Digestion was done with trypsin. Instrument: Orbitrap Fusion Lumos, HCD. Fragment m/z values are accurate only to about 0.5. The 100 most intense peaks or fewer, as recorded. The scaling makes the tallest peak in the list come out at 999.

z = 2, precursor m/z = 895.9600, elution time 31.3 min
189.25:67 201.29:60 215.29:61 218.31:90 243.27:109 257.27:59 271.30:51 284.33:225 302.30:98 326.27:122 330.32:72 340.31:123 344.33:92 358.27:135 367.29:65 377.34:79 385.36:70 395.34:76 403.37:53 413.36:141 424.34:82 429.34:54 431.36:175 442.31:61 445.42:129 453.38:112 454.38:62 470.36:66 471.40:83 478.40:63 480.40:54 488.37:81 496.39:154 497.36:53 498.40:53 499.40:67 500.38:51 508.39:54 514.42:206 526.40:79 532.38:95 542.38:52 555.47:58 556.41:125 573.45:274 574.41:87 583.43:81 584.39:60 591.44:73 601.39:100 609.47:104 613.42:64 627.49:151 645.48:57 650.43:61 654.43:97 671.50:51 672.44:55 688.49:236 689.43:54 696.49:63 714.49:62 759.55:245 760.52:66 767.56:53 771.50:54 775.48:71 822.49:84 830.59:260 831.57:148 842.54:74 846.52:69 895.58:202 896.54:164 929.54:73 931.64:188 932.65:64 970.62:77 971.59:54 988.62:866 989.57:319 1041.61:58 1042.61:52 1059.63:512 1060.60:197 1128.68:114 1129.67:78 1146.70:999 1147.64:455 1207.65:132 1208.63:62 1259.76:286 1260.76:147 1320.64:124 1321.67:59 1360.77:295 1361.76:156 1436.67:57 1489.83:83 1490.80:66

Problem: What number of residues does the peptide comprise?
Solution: It contains 18 residues.

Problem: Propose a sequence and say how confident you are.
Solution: TSLETLSAGTAADQNIAK (confidence 99%)

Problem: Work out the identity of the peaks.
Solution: y12 1146.70, y10 988.62, y11 1059.63, y12 13C 1147.64, y10 13C 989.57, y14 1360.77, y13 1259.76, y5 573.45, y8 830.59, y7 759.55, y6 688.49, b3-H2O 284.33, b5-H2O 514.42, y11 13C 1060.60, y9 931.64, b4 431.36, y14 13C 1361.76, b6-H2O 627.49, y8 13C 831.57, y13 13C 1260.76, b4-H2O 413.36, y4 445.42, y5-NH3 556.41, y12-H2O 1128.68, b3 302.30, b5 532.38, y2 218.31, y5 13C 574.41, y15 1489.83, y10-H2O 970.62, b9-H2O 842.54, a8 775.48, b2 189.25, y7 13C 760.52, y15 13C 1490.80, y9 13C 932.65, b7-H2O 714.49, y2-NH3 201.29, y11-H2O 1041.61, y5-H2O 555.47, b6 645.48, y6 13C 689.43, a4 403.37, y6-NH3 671.50